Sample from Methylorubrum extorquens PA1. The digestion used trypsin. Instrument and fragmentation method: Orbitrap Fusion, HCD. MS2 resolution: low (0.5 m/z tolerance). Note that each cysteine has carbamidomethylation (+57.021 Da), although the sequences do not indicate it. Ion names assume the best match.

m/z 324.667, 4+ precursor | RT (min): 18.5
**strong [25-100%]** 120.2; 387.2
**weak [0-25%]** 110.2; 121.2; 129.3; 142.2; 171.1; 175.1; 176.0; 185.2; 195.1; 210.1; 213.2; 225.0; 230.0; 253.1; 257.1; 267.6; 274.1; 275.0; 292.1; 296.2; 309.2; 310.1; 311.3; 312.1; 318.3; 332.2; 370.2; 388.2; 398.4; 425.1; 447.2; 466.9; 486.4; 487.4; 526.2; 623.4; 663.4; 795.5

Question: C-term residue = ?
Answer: Arginine, symbol R.

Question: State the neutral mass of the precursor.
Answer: Multiplying (m/z − 1.00728) by 4 gives a neutral mass of 1294.639 Da.

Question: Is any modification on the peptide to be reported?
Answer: None.

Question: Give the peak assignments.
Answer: 175.1 is y1 +R; 274.1 is y2 +V; 387.2 is y3 +I; 486.4 is y4 +V; 623.4 is y5 +H; 795.5 is y7 +GD; 398.4 is y7(2+); 466.9 is y8(2+) +H; 257.1 is y2-NH3; 110.2 is imm. H; 120.2 is imm. F; 388.2 is y3 isotope; 487.4 is y4 isotope

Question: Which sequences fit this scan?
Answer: FTDHGDHVIVR - 0.99

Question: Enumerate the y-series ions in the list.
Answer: y1, y2, y3, y4, y5, y7 and y8.

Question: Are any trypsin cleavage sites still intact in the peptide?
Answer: None present.

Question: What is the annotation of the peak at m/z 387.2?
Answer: m/z 387.2 is due to y3, that is, the last 3 residues (IVR), charge 1+.

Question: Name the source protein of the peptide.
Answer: SfnB family sulfur acquisition oxidoreductase (KEC54_20650, A0AAX3WD66), residues 163 to 173; it is shared, with other genes numbering 1.